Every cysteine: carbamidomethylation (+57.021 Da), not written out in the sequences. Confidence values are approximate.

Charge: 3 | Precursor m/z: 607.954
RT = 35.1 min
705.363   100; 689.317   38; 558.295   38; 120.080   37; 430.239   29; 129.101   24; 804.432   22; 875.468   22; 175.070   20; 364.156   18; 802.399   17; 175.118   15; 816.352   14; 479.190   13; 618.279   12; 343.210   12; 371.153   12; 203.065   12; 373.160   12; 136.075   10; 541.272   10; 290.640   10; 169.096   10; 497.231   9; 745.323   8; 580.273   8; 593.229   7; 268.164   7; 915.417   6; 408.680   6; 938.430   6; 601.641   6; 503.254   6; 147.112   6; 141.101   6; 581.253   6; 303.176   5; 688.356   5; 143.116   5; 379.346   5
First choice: DSPAVNDTM(ox)AVFQSPAR
Posterior probability: 0.99
Molecular formula: C76H120N22O28S
Calculated monoisotopic mass: 1820.8363 Da
Intensity explained: 58%
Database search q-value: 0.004
From protein: Outer kinetochore KNL1 complex subunit knl-1 (knl-1, P34278)
Location: 435-451
Organism: Caenorhabditis elegans
Stretches of unproven order: D1-S2, P3-A4, V5-M9, P15-A16
Fragment annotation:
m/z 175.118: y1
m/z 343.210: y3
m/z 430.239: y4
m/z 558.295: y5
m/z 705.363: y6
m/z 804.432: y7
m/z 875.468: y8
m/z 203.065: b2
m/z 371.153: b4
m/z 541.272: y5-NH3
m/z 175.070: a2
m/z 141.101: internal PA-CO
m/z 169.096: internal PA
m/z 268.164: internal PAV
m/z 497.231: internal PAVND
m/z 120.080: F immonium

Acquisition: The sample material stems from Caenorhabditis elegans. Recorded for this sample: material: embryos; treatment: heat stress (26 °C); extract: GFP-Trap immunoprecipitation. Proteolysis was carried out with trypsin. The mass spectrometer used was Orbitrap Exploris 480, with HCD as the fragmentation method.